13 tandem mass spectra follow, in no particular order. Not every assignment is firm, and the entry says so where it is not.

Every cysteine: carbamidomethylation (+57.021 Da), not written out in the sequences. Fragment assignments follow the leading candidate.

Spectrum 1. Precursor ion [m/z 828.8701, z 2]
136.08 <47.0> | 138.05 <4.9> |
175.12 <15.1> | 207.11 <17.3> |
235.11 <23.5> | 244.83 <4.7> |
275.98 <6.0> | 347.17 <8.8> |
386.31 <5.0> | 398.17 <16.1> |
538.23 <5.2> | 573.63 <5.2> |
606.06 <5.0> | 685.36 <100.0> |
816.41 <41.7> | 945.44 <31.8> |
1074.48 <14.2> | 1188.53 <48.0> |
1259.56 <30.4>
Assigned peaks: 175.12 (y1) | 347.17 (y3) | 685.36 (y7) | 816.41 (y8) | 945.44 (y9) | 1074.48 (y10) | 1188.53 (y11) | 1259.56 (y12) | 235.11 (b2) | 398.17 (b3) | 207.11 (a2) | 136.08 (Y immonium)
Possible peptides:
1. AYYANEEMPAGLGDR: 0.99
Theoretical neutral mass: 1655.7250 Da; Bond coverage: 9 of 14; Protein: Uncharacterized protein (SAMN05444388_103401, A0A1M5LAX0); Organism: Flavobacterium johnsoniae

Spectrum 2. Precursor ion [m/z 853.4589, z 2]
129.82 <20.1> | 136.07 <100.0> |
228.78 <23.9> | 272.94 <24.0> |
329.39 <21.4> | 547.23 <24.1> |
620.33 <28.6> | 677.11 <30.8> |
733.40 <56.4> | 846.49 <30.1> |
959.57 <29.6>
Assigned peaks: 620.33 (y6) | 733.40 (y7) | 846.49 (y8) | 959.57 (y9) | 136.07 (Y immonium)
Possible peptides:
1. YNNGANLLLLAISSDK: 0.90
Theoretical neutral mass: 1704.9046 Da; Bond coverage: 4 of 15; Protein: Ankyrin (Fjoh_4067, A5FCJ6); Organism: Flavobacterium johnsoniae

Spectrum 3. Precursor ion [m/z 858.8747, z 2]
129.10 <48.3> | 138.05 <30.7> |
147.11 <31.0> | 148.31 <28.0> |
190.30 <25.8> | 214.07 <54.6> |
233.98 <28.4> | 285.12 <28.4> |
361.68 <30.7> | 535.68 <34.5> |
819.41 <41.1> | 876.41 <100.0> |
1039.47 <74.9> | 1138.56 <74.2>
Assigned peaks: 147.11 (y1) | 876.41 (y7) | 1039.47 (y8) | 1138.56 (y9) | 129.10 (y1-H2O) | 285.12 (b3-H2O)
Possible peptides:
1. TSNEM[Oxidation]VYGEDWEIK: 0.90
Theoretical neutral mass: 1715.7349 Da; Bond coverage: 4 of 13; Protein: TonB-linked outer membrane protein, SusC/RagA family (SAMN05444388_102376, A0A1M5J463); Organism: Flavobacterium johnsoniae

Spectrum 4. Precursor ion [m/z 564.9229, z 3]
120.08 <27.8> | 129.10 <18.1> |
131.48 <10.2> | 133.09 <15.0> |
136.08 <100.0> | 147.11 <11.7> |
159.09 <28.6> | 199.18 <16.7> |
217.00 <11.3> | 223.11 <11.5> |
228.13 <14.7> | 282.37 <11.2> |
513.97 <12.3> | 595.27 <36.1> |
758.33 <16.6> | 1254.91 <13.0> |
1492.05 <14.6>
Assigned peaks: 147.11 (y1) | 595.27 (y5) | 758.33 (y6) | 129.10 (y1-H2O) | 120.08 (F immonium) | 136.08 (Y immonium) | 159.09 (W immonium)
Possible peptides:
1. GNWEVVSYYGFDEK: 0.60

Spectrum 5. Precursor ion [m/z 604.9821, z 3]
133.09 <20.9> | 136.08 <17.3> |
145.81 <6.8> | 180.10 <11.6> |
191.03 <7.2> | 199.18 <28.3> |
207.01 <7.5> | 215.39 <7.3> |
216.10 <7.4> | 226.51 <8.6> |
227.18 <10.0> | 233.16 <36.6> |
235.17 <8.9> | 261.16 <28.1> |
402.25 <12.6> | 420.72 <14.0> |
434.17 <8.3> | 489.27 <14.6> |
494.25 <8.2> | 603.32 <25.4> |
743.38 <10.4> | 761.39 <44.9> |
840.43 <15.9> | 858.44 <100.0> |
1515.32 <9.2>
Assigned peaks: 402.25 (y4) | 489.27 (y5) | 603.32 (y6) | 761.39 (y8) | 858.44 (y9) | 261.16 (b2) | 743.38 (y8-H2O) | 840.43 (y9-H2O) | 420.72 (y9-H2O^2) | 233.16 (a2) | 199.18 (int. LL-CO) | 216.10 (int. TN) | 227.18 (int. LL) | 136.08 (Y immonium)
Possible peptides:
1. FLLLM[Oxidation]YGTPGTNSGAVR: 0.90
Theoretical neutral mass: 1811.9240 Da; Bond coverage: 6 of 16; Protein: DUF4374 domain-containing protein (SAMN05444388_10724, A0A1M5QH71); Organism: Flavobacterium johnsoniae

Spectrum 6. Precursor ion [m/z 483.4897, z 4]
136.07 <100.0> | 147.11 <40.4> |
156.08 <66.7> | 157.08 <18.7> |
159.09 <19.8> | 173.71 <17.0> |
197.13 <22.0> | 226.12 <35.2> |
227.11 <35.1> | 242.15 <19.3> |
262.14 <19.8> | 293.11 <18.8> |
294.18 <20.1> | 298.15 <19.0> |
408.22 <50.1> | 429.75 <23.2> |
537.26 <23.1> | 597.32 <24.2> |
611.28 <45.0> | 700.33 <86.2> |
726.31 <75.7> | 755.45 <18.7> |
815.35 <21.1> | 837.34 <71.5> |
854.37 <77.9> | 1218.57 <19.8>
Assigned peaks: 147.11 (y1) | 294.18 (y2) | 408.22 (y3) | 537.26 (y4) | 700.33 (y5) | 815.35 (y6) | 136.07 (Y immonium)
Possible peptides:
1. KM[Oxidation]VGKPSPQFDYENFK: 0.90
Theoretical neutral mass: 1929.9295 Da; Bond coverage: 6 of 15; Protein: Thiol-disulfide isomerase or thioredoxin (SAMN05444388_101701, A0A1M5H5D7); Organism: Flavobacterium johnsoniae

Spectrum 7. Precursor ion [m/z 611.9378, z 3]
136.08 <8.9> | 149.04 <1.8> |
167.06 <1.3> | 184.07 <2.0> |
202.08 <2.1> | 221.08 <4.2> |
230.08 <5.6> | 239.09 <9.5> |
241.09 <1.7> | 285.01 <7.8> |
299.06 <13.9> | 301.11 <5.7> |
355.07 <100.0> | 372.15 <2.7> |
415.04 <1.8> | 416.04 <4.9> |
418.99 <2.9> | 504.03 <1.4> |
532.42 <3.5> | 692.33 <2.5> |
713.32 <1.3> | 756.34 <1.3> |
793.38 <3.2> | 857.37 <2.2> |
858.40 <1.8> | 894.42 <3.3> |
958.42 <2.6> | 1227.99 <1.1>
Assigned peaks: 857.37 (y7) | 958.42 (y8) | 230.08 (b2) | 301.11 (b3) | 372.15 (b4) | 713.32 (b7) | 692.33 (y6-CH4SO) | 793.38 (y7-CH4SO) | 894.42 (y8-CH4SO) | 202.08 (a2) | 136.08 (Y immonium)
Possible peptides:
1. NDAAINNYTTM[Oxidation]ESM[Oxidation]VK: 0.90
Theoretical neutral mass: 1832.7921 Da; Bond coverage: 6 of 15; Protein: Dipeptidyl-peptidase (Fjoh_0416, A5FMW8); Organism: Flavobacterium johnsoniae

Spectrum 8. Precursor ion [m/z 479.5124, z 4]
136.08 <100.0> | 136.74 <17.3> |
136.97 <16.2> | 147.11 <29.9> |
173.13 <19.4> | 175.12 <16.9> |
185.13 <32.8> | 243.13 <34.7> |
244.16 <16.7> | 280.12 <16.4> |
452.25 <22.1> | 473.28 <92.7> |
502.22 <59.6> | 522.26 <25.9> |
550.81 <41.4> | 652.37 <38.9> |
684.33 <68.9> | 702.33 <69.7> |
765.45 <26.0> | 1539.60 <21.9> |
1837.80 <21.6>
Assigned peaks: 147.11 (y1) | 652.37 (y5) | 765.45 (y6) | 550.81 (y9^2) | 502.22 (b4) | 702.33 (b6) | 684.33 (b6-H2O) | 243.13 (int. EL) | 136.08 (Y immonium)
Possible peptides:
1. DRTELSIPTHIYLQTK: 0.90
Theoretical neutral mass: 1914.0211 Da; Bond coverage: 6 of 15; Protein: Thioredoxin-related protein (SAMN05444388_11575, A0A1M5V0N9); Organism: Flavobacterium johnsoniae

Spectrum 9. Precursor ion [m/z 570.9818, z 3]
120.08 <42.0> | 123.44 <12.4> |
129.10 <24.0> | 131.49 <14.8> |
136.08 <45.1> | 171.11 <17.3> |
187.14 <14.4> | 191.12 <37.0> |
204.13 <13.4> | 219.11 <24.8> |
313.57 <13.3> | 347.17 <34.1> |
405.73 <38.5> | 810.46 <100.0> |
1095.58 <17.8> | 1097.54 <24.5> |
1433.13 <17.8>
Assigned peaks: 810.46 (y7) | 405.73 (y7^2) | 1095.58 (y10) | 219.11 (b2) | 347.17 (b3) | 191.12 (a2) | 171.11 (int. AV) | 120.08 (F immonium)
Possible peptides:
1. AFQAVVGDLPQANKPR: 0.90
Theoretical neutral mass: 1709.9213 Da; Bond coverage: 4 of 15; Protein: Concanavalin A-like lectin/glucanases superfamily protein (SAMN05444388_105304, A0A1M5PB71); Organism: Flavobacterium johnsoniae

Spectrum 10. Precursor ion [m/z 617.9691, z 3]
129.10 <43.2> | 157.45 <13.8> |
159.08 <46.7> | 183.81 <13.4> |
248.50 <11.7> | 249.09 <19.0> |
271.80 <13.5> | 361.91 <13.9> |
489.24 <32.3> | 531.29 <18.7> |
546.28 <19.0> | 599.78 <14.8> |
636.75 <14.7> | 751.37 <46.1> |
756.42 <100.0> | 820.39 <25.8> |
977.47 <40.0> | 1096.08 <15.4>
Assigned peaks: 546.28 (y5) | 756.42 (y7) | 820.39 (b7) | 129.10 (y1-H2O)
Possible peptides:
1. KYQNASQM[Oxidation]EPIGDLNK: 0.60

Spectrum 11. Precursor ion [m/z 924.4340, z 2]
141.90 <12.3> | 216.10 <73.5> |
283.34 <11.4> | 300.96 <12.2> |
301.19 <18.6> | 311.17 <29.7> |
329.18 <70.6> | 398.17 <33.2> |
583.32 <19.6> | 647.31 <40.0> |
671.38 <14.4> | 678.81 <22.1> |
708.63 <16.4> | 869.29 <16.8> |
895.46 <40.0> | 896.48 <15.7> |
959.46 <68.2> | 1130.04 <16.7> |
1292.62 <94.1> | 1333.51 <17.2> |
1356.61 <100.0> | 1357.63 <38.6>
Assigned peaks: 647.31 (y5) | 959.46 (y8) | 1356.61 (y12) | 678.81 (y12^2) | 216.10 (b2) | 329.18 (b3) | 895.46 (y8-CH4SO) | 1292.62 (y12-CH4SO) | 311.17 (b3-H2O) | 301.19 (a3) | 398.17 (int. PAND)
Possible peptides:
1. NTLYPANDPTNPDLM[Oxidation]R: 0.90
Theoretical neutral mass: 1846.8520 Da; Bond coverage: 5 of 15

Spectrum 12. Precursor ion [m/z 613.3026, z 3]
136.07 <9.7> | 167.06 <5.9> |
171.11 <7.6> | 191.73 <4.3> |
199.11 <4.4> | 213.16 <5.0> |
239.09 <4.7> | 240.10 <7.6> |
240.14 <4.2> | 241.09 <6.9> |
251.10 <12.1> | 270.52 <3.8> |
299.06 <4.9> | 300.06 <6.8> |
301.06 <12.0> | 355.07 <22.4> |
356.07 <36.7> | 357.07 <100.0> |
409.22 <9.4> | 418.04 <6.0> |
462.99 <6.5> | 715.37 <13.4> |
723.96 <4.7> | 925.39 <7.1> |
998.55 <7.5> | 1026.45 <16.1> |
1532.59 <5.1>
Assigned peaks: 409.22 (y3) | 925.39 (y8) | 1026.45 (y9) | 213.16 (b2)
Possible peptides:
1. IVSSQVPTTTDANDSFR: 0.90
Theoretical neutral mass: 1836.8854 Da; Bond coverage: 4 of 16; Protein: Hypothetical lipoprotein (Fjoh_2510, A5FGY9); Organism: Flavobacterium johnsoniae

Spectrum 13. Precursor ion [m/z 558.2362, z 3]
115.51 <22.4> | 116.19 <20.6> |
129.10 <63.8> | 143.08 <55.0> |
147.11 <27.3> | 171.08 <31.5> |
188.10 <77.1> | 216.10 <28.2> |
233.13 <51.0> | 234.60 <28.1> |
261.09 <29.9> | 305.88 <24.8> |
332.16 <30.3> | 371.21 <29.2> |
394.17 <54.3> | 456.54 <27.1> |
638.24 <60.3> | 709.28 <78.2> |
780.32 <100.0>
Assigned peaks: 147.11 (y1) | 394.17 (y3) | 638.24 (y5) | 709.28 (y6) | 780.32 (y7) | 216.10 (b2) | 129.10 (y1-H2O) | 188.10 (a2) | 143.08 (int. AA) | 332.16 (int. PYA)
Possible peptides:
1. NTPYAAQM[Oxidation]AAEDCSK: 0.90
Theoretical neutral mass: 1671.6869 Da; Bond coverage: 6 of 14; Protein: Small ribosomal subunit protein uS11 (rpsK, A5FN17); Organism: Flavobacterium johnsoniae

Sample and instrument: Species of origin: Flavobacterium johnsoniae. The protein sample was treated with trypsin for digestion. MS instrument: Q Exactive Plus. Charge deconvolution was applied to those fragments whose charge was readable.